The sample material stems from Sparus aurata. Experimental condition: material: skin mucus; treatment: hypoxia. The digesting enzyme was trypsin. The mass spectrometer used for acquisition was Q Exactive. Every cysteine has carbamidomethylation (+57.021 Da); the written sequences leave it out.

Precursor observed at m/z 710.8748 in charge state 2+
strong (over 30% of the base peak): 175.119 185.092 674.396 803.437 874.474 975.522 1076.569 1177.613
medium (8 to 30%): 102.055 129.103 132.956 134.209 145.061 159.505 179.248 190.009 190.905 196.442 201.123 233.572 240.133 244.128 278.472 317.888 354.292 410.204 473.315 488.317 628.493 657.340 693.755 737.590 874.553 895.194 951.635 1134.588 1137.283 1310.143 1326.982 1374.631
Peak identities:
| m/z | ion |
|---|---|
| 175.119 | y1 +R |
| 488.317 | y4 +SLL |
| 674.396 | y5 +W |
| 803.437 | y6 +E |
| 874.474 | y7 +A |
| 975.522 | y8 +T |
| 1076.569 | y9 +T |
| 1177.613 | y10 +T |
| 145.061 | b2 +SG |
| 244.128 | b3 +V |
| 201.123 | int VT |
| 102.055 | imm(E) |
Sequence: SGVTTTAEWSLLR (0.99)
Modifications: none
Precursor error: -0.5 ppm
Share of listed intensity explained: 53%
Cleavages seen: 9 of 12
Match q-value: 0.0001
Protein's organism: Sparus aurata
Stretches of unproven order: S1-G2, S10-L12